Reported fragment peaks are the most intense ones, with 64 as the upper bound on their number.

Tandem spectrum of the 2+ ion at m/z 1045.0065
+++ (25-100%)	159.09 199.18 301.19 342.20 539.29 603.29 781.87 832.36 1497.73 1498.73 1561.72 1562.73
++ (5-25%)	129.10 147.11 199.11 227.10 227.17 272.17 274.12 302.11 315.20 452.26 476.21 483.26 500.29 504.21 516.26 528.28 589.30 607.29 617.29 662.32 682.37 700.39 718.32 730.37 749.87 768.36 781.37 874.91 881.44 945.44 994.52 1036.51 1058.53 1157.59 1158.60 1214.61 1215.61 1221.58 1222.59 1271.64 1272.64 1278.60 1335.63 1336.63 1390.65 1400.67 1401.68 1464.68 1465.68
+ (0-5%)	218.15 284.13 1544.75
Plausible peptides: {"LIDWPEGGYLINDSPM(ox)PR": "99%"}
PTMs: oxidation on M16 | Molecular formula: C94H141N23O29S | Calculated mass: 2087.9986 Da | Precursor error: -0.1 ppm | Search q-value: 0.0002 | Observed mass: 2087.998 Da
Fragment ions: 342.20 b3, 1497.73 y14-CH4SO, 199.18 a2, 603.29 y5, 159.09 imm. W, 832.36 y7, 539.29 y5-CH4SO, 1561.72 y14, 945.44 y8, 1058.53 y9, 768.36 y7-CH4SO, 781.37 y14^2, 227.17 b2, 500.29 a4, 1401.68 y13-CH4SO M+1, 994.52 y9-CH4SO, 1271.64 y12-CH4SO, 1335.63 y12, 617.29 internal-PEGGYL, 881.44 y8-CH4SO, 1400.67 y13-CH4SO, 516.26 y4, 272.17 y2, 528.28 b4, 1278.60 y11, 718.32 y6, 1464.68 y13, 504.21 internal-PEGGY, 1214.61 y11-CH4SO, 1222.59 y10 M+1, 1158.60 y10-CH4SO M+1, 452.26 y4-CH4SO, 1221.58 y10, 1157.59 y10-CH4SO, 284.13 internal-PEG

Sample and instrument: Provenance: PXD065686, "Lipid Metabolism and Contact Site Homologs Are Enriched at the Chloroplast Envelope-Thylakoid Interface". Organism of origin: Lathyrus oleraceus. Conditions of this sample: material: chloroplast membrane fraction; extract: sucrose gradient membrane fraction, in-gel tryptic digest. The digesting enzyme was trypsin. Instrument: Orbitrap Eclipse.